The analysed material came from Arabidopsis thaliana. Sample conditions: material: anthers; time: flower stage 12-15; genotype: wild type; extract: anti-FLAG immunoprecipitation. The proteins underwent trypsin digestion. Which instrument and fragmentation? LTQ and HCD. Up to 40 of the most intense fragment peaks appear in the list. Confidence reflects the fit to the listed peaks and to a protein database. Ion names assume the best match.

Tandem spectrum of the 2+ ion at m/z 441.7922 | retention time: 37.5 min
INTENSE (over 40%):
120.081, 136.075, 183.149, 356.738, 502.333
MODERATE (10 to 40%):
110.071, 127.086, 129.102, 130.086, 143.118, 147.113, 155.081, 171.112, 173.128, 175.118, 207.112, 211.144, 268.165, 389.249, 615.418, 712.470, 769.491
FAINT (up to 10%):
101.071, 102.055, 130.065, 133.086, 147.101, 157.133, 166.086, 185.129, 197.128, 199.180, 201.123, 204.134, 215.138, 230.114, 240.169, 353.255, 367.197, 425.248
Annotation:
y1 175.12
y3 389.25
y4 502.33
y5 615.42
y6 712.47
y6++ 356.74
y7 769.49
b2 171.11
b3 268.17
a2 143.12
a3 240.17
int. GP-CO 127.09
int. GP 155.08
int. PI-CO 183.15
int. IT-H2O 197.13
int. PI 211.14
int. IT 215.14
Plausible peptides:
1) LGPIITLR	0.99
PTMs: none | Molecular formula: C41H75N11O10 | Calculated monoisotopic mass: 881.5698 Da | Precursor error: +0.0 ppm | Share of listed intensity explained: 61% | Bonds covered: 6 of 7 | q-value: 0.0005 | Neutral mass: 881.570 Da